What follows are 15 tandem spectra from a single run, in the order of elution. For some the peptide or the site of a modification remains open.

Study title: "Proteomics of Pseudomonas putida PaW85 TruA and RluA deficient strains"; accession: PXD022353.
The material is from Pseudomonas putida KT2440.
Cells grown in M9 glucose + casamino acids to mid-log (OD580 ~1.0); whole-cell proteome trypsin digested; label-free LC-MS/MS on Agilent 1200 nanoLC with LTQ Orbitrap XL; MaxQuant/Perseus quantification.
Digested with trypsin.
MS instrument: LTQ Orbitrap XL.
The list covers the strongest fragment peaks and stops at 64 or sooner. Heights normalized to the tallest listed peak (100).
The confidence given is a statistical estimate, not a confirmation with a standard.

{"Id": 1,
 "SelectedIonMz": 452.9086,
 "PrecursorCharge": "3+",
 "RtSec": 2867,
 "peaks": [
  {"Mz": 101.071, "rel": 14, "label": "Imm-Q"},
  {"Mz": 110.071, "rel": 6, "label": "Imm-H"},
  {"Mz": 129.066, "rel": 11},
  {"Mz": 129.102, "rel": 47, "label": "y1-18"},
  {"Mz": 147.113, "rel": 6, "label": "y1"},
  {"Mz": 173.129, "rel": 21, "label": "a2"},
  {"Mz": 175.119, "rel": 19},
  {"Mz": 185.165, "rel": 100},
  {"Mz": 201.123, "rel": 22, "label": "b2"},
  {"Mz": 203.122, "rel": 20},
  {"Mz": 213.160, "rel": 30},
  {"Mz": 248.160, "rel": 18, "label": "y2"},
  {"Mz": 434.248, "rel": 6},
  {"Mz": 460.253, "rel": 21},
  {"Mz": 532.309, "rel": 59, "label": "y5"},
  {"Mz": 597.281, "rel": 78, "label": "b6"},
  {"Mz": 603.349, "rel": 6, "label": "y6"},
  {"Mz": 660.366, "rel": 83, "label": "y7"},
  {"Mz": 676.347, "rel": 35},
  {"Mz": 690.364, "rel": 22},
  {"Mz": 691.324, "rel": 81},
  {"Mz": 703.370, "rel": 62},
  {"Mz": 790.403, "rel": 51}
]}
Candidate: VTHMGAVGAGQVTK picked at isotope +1
Confidence: secure, 99%
Not ruled out: nothing close
Modified residues: none
Elemental formula: C57H98N18O18S
Theoretical neutral mass: 1354.7027 Da
From protein: 3-hydroxyisobutyrate dehydrogenase family protein (PP_1143, Q88NR2)
Location: 163-176

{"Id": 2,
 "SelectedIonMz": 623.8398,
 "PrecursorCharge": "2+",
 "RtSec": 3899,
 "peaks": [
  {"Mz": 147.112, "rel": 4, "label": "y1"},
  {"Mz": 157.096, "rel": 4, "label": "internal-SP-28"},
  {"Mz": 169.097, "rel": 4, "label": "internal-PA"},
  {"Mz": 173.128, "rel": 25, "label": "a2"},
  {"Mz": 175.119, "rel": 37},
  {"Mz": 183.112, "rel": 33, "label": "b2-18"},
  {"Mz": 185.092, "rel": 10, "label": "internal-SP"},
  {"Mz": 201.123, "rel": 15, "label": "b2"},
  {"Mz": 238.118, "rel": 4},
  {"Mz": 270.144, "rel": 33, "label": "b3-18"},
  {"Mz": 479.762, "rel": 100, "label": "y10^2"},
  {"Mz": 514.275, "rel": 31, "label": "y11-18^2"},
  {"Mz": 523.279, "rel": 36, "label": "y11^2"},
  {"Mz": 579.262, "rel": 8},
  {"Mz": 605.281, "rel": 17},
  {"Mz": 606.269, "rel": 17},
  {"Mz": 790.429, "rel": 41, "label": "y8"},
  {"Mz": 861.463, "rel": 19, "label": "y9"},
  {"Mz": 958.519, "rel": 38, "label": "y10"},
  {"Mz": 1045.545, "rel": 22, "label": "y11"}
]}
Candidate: VTSPAGTTEAAIK picked at isotope +1
Confidence: probable, 90%
Not ruled out: nothing close
Modified residues: none
Elemental formula: C53H92N14O20
Theoretical neutral mass: 1244.6612 Da
From protein: Pyrroline-5-carboxylate reductase (proI, Q88CT5)
Location: 229-241

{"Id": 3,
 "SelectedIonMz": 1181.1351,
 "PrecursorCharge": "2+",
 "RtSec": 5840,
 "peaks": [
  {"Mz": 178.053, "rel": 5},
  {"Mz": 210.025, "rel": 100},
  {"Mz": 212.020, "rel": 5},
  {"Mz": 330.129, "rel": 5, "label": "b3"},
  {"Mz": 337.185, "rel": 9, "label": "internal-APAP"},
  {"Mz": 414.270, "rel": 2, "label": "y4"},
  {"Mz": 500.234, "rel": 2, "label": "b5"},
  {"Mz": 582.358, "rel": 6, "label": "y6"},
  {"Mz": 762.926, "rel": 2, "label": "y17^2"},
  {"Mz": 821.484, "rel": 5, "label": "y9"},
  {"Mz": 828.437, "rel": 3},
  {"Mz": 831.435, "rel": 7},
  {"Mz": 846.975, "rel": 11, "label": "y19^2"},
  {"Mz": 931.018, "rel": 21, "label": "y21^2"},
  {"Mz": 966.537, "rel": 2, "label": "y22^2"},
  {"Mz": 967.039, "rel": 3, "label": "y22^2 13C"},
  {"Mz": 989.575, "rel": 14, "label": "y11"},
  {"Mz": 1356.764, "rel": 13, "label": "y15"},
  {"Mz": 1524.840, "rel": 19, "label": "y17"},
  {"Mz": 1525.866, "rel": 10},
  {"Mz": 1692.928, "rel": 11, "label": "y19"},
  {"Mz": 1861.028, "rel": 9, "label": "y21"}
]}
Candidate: AEEVAPAPAPAPQAAPAPAAPAPVAK picked at isotope +1
Confidence: probable, 90%
Not ruled out: nothing close
Modified residues: none
Elemental formula: C107H170N28O32
Theoretical neutral mass: 2359.2536 Da
From protein: Tryptophan 2-monooxygenase (PP_4983, Q88D45)
Location: 543-568

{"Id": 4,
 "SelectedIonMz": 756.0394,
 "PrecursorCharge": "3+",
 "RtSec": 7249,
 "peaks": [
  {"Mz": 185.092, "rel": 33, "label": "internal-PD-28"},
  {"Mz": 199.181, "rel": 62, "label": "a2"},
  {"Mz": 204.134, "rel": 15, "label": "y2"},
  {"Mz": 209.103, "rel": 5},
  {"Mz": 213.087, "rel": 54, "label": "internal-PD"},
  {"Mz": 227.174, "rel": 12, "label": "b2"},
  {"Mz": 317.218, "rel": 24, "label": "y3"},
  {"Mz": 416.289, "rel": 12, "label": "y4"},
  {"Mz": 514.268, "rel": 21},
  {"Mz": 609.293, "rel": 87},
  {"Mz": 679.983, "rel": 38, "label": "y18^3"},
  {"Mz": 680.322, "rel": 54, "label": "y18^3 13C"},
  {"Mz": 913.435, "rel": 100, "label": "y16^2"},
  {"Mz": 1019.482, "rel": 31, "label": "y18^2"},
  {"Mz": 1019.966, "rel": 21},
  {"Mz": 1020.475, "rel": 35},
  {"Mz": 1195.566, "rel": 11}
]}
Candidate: LLPDPTNC[Carbamidomethyl]QVEC[Carbamidomethyl]HNAVVLGK picked at isotope +2
Confidence: uncertain, 40%
Not ruled out: LLPDPTNC[Carbamidomethyl]QVEC[Carbamidomethyl]HN[Deamidated]AVVLGK picked at isotope +1 (outside chance, 20%); LLPDPTN[Deamidated]C[Carbamidomethyl]QVEC[Carbamidomethyl]HNAVVLGK picked at isotope +1 (outside chance, 20%); LLPDPTNC[Carbamidomethyl]Q[Deamidated]VEC[Carbamidomethyl]HNAVVLGK picked at isotope +1 (outside chance, 5%)
From protein: Site-specific recombinase, phage integrase family (PP_1962, Q88LH0)
Location: 561-580

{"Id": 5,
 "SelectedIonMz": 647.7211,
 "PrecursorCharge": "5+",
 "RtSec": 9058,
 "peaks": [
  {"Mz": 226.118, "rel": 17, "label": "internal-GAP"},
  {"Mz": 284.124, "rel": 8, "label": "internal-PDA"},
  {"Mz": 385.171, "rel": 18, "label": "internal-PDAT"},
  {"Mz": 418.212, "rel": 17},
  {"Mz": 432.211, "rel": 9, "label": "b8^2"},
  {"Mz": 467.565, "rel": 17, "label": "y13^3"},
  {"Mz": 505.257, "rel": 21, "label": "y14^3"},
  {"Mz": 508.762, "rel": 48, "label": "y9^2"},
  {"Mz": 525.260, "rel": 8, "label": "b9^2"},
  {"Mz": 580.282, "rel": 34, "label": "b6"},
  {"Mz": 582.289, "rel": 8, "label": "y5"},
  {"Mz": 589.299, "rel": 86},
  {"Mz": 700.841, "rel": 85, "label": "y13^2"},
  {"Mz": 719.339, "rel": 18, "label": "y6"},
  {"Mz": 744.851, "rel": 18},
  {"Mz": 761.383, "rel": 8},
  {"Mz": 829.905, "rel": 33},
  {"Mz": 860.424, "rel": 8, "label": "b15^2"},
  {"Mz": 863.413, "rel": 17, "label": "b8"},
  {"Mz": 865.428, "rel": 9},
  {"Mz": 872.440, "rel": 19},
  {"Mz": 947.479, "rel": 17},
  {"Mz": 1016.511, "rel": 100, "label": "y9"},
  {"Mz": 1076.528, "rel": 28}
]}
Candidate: AHKDGAPWWDVDVNKIPDATPTVHTGNYK picked at isotope +2
Confidence: favoured, 80%
Not ruled out: AHKDGAPWWDVDVN[Deamidated]KIPDATPTVHTGNYK picked at isotope +1 (outside chance, 10%)
From protein: Endolytic peptidoglycan transglycosylase RlpA (rlpA, Q88DM1)
Location: 50-78

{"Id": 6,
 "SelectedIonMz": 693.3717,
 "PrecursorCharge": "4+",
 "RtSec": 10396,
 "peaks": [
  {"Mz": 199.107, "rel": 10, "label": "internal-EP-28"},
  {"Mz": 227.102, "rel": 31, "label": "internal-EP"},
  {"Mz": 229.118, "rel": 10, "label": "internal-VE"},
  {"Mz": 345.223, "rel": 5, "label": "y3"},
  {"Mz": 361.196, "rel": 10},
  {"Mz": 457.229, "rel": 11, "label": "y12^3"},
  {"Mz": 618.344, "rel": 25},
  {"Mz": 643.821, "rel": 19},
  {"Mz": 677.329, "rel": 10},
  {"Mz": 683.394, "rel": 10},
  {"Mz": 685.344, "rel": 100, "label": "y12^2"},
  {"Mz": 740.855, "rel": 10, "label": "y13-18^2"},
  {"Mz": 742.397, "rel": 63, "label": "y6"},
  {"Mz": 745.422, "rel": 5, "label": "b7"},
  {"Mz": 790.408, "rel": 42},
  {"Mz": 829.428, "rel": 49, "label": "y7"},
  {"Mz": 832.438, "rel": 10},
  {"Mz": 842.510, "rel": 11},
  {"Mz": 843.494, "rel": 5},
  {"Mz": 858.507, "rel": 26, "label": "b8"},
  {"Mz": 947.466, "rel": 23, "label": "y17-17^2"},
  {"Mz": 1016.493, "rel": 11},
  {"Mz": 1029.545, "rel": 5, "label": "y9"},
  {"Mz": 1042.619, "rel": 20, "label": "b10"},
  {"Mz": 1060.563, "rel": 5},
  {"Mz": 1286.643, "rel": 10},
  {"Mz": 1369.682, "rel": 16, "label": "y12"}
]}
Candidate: LKPAAYTILAVEEPENSLSPHYLGR picked at isotope +2
Confidence: probable, 90%
Not ruled out: nothing close
Modified residues: none
Elemental formula: C126H198N32O38
Theoretical neutral mass: 2767.4545 Da
From protein: OLD protein-like TOPRIM domain-containing protein (PP_3680, Q88GP0)
Location: 332-356

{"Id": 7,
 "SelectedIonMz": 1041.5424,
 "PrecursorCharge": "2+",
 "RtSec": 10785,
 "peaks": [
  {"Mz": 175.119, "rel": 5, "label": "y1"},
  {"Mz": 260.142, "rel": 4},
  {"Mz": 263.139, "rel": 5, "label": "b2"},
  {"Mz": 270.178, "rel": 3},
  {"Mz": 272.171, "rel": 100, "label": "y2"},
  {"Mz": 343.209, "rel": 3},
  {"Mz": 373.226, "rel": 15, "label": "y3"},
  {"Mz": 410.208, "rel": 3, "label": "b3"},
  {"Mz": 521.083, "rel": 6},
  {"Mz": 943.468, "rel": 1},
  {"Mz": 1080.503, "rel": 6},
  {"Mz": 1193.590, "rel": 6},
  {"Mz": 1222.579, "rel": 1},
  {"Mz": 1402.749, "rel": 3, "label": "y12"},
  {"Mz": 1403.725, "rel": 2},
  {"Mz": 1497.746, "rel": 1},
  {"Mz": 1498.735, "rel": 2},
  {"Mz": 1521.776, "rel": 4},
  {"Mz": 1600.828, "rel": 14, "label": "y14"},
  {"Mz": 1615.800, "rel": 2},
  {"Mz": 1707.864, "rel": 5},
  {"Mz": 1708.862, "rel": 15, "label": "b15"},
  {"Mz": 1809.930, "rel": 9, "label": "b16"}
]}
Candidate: YVFAPTPATLYNQEITPR picked at isotope +1
Confidence: probable, 85%
Not ruled out: anything else (outside chance, 15%)
Modified residues: none
Elemental formula: C97H145N23O28
Theoretical neutral mass: 2080.0629 Da
From protein: Uncharacterized protein (PP_3130, Q88I71)
Location: 656-673

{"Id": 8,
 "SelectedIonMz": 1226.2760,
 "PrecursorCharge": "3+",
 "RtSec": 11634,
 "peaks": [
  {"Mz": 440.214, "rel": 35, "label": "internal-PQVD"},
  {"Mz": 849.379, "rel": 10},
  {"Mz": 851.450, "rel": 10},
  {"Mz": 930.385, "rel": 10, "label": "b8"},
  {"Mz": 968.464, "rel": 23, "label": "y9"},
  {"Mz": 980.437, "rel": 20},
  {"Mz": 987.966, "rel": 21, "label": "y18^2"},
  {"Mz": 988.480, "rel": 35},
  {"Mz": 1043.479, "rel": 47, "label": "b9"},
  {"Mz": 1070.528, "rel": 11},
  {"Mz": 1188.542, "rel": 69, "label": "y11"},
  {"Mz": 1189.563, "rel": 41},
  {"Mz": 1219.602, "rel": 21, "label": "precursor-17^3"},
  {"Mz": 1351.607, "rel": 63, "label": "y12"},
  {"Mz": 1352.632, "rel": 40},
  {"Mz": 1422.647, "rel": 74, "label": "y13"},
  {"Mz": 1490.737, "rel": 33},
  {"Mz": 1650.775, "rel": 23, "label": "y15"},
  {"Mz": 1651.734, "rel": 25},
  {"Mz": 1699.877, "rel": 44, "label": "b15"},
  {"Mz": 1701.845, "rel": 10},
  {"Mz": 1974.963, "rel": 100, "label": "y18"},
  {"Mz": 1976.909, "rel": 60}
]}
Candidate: HTVNSEFDIKQISSLPQVDIAYGYGNVTDTAYK picked at isotope +3
Confidence: probable, 90%
Not ruled out: nothing close
Modified residues: none
Elemental formula: C164H249N41O55
Theoretical neutral mass: 3672.7948 Da
From protein: Glutaminase-asparaginase (ansB, Q88K39)
Location: 232-264

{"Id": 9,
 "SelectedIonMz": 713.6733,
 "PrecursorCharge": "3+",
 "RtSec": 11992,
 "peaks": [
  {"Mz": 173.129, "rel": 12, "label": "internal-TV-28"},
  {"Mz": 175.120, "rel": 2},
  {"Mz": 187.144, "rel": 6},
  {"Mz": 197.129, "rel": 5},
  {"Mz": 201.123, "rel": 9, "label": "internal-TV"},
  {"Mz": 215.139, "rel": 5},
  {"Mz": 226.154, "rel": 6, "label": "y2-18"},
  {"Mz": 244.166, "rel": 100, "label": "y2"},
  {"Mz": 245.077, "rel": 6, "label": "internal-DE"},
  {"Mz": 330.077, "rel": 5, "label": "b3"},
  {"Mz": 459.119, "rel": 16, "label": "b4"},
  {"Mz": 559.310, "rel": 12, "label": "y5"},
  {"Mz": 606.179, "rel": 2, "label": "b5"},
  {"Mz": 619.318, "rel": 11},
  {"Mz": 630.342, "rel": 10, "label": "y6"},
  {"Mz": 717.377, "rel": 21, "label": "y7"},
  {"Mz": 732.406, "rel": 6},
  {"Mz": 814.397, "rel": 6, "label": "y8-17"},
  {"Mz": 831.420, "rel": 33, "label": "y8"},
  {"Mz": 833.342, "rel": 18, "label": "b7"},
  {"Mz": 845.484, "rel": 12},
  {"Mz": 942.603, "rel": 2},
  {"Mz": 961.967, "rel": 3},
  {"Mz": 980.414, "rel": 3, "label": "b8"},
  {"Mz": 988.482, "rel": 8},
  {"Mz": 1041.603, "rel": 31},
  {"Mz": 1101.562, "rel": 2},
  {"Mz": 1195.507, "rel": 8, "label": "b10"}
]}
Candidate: C[Pyro-carbamidomethyl]ADEFKVFTNINSATVDPK
Confidence: favoured, 70%
Not ruled out: anything else (outside chance, 30%)

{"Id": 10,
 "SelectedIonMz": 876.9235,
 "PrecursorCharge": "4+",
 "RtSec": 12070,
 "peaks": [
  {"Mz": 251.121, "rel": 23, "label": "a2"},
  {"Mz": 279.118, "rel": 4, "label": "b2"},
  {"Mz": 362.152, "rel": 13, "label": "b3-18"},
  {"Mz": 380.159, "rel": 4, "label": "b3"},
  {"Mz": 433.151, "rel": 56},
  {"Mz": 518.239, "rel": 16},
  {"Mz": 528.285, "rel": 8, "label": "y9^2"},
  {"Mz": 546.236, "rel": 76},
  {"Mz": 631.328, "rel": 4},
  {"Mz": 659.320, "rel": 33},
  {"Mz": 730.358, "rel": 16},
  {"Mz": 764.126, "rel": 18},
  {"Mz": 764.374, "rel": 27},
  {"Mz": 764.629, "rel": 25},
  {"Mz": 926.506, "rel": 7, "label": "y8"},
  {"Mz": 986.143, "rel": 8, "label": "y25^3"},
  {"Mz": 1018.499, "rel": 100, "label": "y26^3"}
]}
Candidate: FMTAPPQTYYEMLEERLPGHGEPVDQLQAR picked at isotope +1
Confidence: uncertain, 60%
Not ruled out: anything else (uncertain, 40%)

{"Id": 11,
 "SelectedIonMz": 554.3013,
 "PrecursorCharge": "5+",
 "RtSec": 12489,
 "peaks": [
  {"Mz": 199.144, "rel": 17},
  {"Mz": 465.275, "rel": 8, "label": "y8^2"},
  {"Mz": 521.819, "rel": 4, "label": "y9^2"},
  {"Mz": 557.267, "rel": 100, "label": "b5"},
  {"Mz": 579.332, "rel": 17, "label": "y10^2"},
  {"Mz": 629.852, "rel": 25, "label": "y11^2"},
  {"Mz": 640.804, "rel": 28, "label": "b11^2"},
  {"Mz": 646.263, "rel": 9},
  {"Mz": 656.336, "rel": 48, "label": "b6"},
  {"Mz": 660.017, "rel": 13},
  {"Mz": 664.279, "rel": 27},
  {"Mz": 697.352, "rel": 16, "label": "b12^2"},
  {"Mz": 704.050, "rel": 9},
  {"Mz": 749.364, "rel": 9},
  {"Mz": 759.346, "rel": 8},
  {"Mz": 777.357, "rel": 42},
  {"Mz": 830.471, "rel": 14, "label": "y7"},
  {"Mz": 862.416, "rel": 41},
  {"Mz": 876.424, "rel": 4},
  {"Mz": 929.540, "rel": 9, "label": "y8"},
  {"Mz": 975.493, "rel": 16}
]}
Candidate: ERGVDVLEMHNLLTDIVQNKEALK picked at isotope +3
Confidence: probable, 90%
Not ruled out: nothing close
Modified residues: none
Elemental formula: C119H202N34O39S
Theoretical neutral mass: 2763.4589 Da
From protein: Arginine deiminase (arcA, Q88P52)
Location: 64-87

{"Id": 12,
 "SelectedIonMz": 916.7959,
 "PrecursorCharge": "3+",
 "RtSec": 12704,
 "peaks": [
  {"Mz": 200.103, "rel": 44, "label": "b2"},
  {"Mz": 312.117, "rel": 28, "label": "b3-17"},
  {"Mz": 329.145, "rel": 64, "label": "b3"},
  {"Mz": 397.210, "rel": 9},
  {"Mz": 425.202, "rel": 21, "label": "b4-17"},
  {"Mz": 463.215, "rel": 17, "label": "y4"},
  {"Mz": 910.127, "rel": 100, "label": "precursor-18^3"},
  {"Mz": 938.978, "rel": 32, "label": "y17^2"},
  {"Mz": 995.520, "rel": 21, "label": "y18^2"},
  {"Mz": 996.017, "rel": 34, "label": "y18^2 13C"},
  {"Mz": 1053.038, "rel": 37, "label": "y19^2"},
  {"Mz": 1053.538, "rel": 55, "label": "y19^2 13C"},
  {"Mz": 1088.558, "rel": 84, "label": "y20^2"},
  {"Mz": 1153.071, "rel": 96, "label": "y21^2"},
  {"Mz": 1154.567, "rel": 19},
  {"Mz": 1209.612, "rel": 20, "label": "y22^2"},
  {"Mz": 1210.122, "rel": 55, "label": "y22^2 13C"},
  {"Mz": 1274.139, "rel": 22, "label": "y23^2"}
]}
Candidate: QAEIEADIQALYAERPALAMVNSDK picked at isotope +2
Confidence: probable, 90%
Not ruled out: nothing close
Modified residues: none
Elemental formula: C118H192N32O41S
Theoretical neutral mass: 2745.3643 Da
From protein: Isocitrate dehydrogenase [NADP] (idh, Q88FS1)
Location: 313-337

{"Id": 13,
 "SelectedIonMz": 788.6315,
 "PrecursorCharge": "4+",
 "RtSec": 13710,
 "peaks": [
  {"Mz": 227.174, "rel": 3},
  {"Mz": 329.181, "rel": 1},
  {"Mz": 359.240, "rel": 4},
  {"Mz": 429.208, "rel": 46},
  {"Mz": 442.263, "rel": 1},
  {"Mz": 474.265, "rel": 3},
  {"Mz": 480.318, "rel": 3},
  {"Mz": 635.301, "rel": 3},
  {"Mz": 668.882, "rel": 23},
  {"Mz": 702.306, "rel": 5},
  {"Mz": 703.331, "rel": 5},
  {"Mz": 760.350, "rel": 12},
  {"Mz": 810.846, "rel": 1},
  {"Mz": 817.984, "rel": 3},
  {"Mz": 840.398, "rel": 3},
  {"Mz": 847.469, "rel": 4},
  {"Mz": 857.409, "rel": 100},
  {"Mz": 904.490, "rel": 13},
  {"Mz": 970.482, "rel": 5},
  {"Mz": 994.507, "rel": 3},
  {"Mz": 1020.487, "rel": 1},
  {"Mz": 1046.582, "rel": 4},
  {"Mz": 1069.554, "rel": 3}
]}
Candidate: unassigned

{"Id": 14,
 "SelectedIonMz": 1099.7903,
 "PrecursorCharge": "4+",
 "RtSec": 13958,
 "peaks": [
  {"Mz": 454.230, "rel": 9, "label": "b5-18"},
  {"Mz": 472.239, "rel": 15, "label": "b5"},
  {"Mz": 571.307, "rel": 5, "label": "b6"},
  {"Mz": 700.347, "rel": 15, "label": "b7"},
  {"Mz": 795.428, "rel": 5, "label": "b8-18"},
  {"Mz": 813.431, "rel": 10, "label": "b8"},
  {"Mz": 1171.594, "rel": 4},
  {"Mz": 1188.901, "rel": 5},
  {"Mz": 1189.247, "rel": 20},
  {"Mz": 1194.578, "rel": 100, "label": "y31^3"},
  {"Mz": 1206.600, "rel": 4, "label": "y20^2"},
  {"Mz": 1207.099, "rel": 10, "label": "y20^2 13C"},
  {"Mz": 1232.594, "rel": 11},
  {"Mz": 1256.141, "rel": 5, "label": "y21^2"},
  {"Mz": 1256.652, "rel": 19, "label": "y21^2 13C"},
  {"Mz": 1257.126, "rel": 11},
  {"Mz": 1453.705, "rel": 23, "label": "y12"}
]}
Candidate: GSVDLVEIPTADETNDNIVAFWSPEKLPEPGKPFEYAYR picked at isotope +2
Confidence: outside chance, 25%
Not ruled out: GSVDLVEIPTADETN[Deamidated]DNIVAFWSPEKLPEPGKPFEYAYR picked at isotope +1 (outside chance, 20%); GSVDLVEIPTADETNDN[Deamidated]IVAFWSPEKLPEPGKPFEYAYR picked at isotope +1 (outside chance, 15%); anything else (uncertain, 40%)

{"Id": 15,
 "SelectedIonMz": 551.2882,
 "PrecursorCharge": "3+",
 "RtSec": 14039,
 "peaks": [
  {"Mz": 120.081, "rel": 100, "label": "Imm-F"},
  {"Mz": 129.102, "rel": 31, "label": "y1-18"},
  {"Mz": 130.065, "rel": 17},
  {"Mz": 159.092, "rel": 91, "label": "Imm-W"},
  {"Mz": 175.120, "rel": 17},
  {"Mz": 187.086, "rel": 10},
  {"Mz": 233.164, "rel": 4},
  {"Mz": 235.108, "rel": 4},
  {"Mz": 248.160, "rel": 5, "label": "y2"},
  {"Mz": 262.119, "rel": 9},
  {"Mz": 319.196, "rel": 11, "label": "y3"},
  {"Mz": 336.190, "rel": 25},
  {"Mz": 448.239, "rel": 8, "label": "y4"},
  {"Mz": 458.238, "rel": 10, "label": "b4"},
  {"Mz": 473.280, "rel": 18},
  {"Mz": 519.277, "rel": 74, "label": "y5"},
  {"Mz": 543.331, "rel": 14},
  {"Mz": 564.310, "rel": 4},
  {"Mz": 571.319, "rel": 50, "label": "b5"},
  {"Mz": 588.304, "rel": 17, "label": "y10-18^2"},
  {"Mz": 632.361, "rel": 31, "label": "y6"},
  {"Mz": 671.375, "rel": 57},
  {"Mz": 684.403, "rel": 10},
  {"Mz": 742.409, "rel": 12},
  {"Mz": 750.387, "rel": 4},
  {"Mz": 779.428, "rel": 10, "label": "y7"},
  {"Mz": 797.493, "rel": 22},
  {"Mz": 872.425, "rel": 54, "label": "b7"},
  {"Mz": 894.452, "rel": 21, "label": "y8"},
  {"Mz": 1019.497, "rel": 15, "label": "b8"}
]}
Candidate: ARETLWDFIAEATK picked at isotope +1
Confidence: secure, 99%
Not ruled out: nothing close
Modified residues: none
Elemental formula: C75H115N19O23
Theoretical neutral mass: 1649.8413 Da
From protein: Smr domain protein (PP_1824, Q88LV3)
Location: 106-119